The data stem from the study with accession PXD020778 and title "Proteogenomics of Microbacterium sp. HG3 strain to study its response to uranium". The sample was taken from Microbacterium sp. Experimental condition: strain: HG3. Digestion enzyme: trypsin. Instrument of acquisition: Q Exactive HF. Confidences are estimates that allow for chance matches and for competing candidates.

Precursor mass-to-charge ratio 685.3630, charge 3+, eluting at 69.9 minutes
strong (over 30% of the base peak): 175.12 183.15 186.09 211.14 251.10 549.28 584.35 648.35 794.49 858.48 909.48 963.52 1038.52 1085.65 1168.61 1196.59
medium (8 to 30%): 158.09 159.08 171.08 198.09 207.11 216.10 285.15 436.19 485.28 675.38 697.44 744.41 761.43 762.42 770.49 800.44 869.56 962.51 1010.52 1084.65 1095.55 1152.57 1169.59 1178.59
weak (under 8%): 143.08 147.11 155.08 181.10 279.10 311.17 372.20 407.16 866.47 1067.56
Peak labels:
- 175.12: y(1) +R
- 436.19: y(3) +NM(ox)
- 549.28: y(4) +I
- 648.35: y(5) +V
- 761.43: y(6) +I
- 858.48: y(7) +P
- 675.38: b(5)
- 762.42: b(6) +S
- 909.48: b(7) +F
- 1038.52: b(8) +E
- 1095.55: b(9) +G
- 1196.59: b(10) +T
- 158.09: y(1)-NH3
- 372.20: y(3)-CH4SO
- 485.28: y(4)-CH4SO
- 584.35: y(5)-CH4SO
- 697.44: y(6)-CH4SO
- 794.49: y(7)-CH4SO
- 744.41: b(6)-H2O
- 1178.59: b(10)-H2O
Suggested sequence: LRELYSFEGTPIVINM(ox)R
Estimated confidence: near certain, 99%
Mods: oxidation on M16 | Explained intensity: 50% | Cleavages seen: 11 of 16 | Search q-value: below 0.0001 | From protein: GTPase Der (der, A0A4Y4BCM1) | Location: 483-499 | Stretches of unproven order: L1-Y5, N15-M16